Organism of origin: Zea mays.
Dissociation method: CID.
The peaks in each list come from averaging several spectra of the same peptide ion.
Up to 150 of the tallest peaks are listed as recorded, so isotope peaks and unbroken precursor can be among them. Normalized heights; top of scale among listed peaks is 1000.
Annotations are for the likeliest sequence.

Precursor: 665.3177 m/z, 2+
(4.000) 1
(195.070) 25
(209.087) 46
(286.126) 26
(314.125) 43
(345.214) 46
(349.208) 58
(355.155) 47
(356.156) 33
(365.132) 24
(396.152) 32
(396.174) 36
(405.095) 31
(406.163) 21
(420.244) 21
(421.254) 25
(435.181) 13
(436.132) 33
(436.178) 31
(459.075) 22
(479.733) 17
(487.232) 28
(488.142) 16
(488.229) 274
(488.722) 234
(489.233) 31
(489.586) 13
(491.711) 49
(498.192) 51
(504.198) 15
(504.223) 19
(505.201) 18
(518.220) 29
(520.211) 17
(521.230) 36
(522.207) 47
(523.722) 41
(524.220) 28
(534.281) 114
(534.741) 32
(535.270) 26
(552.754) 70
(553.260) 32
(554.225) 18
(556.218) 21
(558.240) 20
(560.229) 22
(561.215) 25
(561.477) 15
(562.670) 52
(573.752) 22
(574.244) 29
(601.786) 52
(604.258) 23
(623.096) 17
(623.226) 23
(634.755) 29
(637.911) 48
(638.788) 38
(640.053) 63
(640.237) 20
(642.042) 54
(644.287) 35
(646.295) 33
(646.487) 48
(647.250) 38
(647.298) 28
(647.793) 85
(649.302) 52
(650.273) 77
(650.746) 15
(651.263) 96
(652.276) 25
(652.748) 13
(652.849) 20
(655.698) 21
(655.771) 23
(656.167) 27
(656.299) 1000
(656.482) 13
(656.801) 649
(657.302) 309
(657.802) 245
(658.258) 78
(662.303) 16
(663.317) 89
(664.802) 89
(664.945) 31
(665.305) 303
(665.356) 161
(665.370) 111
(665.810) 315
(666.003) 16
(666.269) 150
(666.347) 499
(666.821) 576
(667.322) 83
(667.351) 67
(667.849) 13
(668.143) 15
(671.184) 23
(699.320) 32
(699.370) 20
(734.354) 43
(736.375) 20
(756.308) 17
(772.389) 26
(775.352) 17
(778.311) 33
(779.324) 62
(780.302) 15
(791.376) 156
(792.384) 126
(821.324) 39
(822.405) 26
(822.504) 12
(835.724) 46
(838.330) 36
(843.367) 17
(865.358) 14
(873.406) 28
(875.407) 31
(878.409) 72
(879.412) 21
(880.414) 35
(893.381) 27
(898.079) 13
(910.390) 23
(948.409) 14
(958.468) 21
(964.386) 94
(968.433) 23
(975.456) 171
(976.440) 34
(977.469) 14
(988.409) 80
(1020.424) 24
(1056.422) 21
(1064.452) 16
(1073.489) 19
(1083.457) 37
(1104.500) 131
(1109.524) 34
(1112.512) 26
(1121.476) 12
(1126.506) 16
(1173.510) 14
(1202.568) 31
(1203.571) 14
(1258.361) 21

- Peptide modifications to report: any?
  No, none to report.

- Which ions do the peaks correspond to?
  349.208 y3, 420.244 y4, 534.281 y5, 663.317 y6, 734.354 y7, 791.376 y8, 878.409 y9, 975.456 y10, 488.229 y10++, 1104.500 y11, 552.754 y11++, 355.155 b3, 910.390 b9, 646.295 y6-NH3, 209.087 b2-NH3, 435.181 b4-NH3, 521.230 b5-H2O, 522.207 b5-NH3, 650.273 b7-NH3, 778.311 b8-H2O, 964.386 b10-NH3, 1064.452 b11-H2O, 656.299 prec-H2O++, 665.305 prec++, 314.125 int EPS, 488.722 y10++ isotope, 553.260 y11++ isotope, 647.298 y6-NH3 isotope, 656.801 prec-H2O++ isotope, 657.302 prec-H2O++ 2nd isotope, 657.802 prec-H2O++ 3rd isotope, 665.810 prec++ isotope, 792.384 y8 isotope, 879.412 y9 isotope

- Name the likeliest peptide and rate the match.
  QPEPSGAENATTK
Confidence: 99%

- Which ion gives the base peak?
  m/z 656.299 is assigned as prec-H2O++, that is, the whole peptide after loss of water.

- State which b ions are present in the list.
  b3 and b9.

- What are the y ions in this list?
  y3, y4, y5, y6, y7, y8, y9, y10 and y11.